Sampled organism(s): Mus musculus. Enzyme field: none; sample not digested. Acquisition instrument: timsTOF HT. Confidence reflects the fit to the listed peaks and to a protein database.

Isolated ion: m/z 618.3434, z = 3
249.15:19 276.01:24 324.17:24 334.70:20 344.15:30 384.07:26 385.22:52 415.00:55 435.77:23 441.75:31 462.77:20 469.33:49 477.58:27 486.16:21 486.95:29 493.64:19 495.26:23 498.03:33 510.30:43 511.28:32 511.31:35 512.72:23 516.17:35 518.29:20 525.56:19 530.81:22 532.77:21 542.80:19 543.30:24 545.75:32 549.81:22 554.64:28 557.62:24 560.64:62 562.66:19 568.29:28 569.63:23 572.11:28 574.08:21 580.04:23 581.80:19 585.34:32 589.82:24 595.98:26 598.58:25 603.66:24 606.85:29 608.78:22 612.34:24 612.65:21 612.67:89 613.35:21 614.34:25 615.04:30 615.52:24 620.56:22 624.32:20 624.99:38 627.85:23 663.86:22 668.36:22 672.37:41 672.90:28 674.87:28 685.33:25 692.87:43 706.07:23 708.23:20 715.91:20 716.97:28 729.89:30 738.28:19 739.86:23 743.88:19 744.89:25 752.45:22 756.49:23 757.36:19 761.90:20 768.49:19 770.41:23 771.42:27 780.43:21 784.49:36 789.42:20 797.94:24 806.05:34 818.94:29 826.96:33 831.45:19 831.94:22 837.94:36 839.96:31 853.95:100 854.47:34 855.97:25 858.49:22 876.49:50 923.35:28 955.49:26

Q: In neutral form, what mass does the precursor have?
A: The m/z less the proton mass (1.00728), all multiplied by 3, is 1852.008 Da.

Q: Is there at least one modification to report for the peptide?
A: No, none.

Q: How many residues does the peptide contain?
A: A total of 15 residues.

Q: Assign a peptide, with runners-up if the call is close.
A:
* TVIRKWNGEKMSYLK | 0.99

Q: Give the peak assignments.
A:
510.30	y4
385.22	y6++
955.49	y8
770.41	y12++
826.96	y13++
876.49	y14++
784.49	b6
542.80	b9++
606.85	b10++
672.37	b11++
853.95	b14++
761.90	y12-NH3++
663.86	b11-NH3++
756.49	a6
612.34	precursor-H2O+++
612.67	precursor-NH3+++

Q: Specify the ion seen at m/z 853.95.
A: m/z: 853.95 | Ion: b14++ | Description: the first 14 residues (TVIRKWNGEKMSYL), charge 2+